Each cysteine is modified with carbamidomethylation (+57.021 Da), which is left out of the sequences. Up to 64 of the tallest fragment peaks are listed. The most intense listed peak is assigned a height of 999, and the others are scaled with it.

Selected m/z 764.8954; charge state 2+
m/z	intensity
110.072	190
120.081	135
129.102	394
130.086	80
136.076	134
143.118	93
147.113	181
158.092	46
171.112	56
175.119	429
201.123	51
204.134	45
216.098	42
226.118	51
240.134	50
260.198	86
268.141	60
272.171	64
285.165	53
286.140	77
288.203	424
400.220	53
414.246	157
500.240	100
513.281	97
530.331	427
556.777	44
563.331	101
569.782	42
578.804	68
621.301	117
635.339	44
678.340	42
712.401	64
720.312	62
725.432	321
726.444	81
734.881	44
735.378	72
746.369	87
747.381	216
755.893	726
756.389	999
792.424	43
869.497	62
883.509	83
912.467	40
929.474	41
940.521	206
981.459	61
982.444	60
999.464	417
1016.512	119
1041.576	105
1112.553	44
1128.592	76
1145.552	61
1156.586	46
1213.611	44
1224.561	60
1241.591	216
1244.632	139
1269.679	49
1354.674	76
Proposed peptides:
  QRVESHFDLELR (secure, 99%)
Theoretical neutral mass: 1527.7794 Da | Error: -2.1 ppm | Cleavages seen: 9 of 11 | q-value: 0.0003 | Protein's organism: Homo sapiens | Neutral mass: 1527.776 Da
Labelled peaks: precursor-NH3^2+ (756.389), precursor-H2O^2+ (755.893), y1 (175.119), y4 (530.331), y2 (288.203), b8 (999.464), b10 (1241.591), immonium H (110.072), y10 (1244.632), immonium F (120.081), y8 (1016.512), b10^2+ (621.301), b8^2+ (500.240), b4 (513.281), b11 (1354.674), b8-H2O (981.459), y9 (1145.552), b10-NH3 (1224.561), b2-NH3 (268.141), b8-NH3 (982.444), b2 (285.165), y3-NH3 (400.220), y1-NH3 (158.092), b9^2+ (556.777), b9 (1112.553), y6 (792.424), y7 (929.474), y7-NH3 (912.467)

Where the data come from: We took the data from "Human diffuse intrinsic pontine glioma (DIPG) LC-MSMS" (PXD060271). This sample is of Homo sapiens origin. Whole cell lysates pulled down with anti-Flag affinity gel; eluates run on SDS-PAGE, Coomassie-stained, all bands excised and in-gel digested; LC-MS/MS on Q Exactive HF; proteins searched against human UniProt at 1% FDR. Sample details: material: cells; extract: anti-Flag immunoprecipitation. Digest: trypsin. Spectra were recorded on Q Exactive HF using HCD fragmentation.